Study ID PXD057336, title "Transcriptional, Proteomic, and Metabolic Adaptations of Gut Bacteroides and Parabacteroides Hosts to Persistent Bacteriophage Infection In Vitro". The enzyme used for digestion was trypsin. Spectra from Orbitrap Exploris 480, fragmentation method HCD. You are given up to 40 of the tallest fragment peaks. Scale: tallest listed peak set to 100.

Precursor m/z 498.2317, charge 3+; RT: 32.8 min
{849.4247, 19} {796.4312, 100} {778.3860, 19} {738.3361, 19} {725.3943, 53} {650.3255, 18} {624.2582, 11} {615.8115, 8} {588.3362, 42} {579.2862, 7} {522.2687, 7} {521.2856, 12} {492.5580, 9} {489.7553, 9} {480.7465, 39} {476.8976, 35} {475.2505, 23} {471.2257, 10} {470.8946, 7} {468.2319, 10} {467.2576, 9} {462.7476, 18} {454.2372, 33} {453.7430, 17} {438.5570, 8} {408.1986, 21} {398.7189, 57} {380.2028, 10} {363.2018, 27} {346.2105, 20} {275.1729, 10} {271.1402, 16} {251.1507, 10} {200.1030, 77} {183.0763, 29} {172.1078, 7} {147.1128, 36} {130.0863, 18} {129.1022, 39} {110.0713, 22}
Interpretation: DM(ox)NKHIDEVM(ox)TK (confidence 0.90)
Modified residues: oxidation on M2 and oxidation on M10; Chemical formula: C60H101N17O23S2; Monoisotopic mass: 1491.6698 Da; Precursor error: +2.3 ppm; Observed mass: 1491.673 Da
Ion assignments: [(110.07, "immonium H"), (129.10, "y1-H2O"), (130.09, "y1-NH3"), (147.11, "y1"), (476.90, "parent-CH4SO+++"), (492.56, "parent-NH3+++"), (615.81, "y10++"), (624.26, "b5-H2O"), (738.34, "y6")]
Probable co-eluting peptide: AQAHIEAGAK, charge 2, m/z 498.27; its peaks: b2 200.10, b3 271.14, y3 275.17, y4 346.21, b4 408.20, y5 475.25, b5 521.29, y6 588.34, b6 650.33, y7 725.39, b8 778.39, y8 796.43, b9 849.42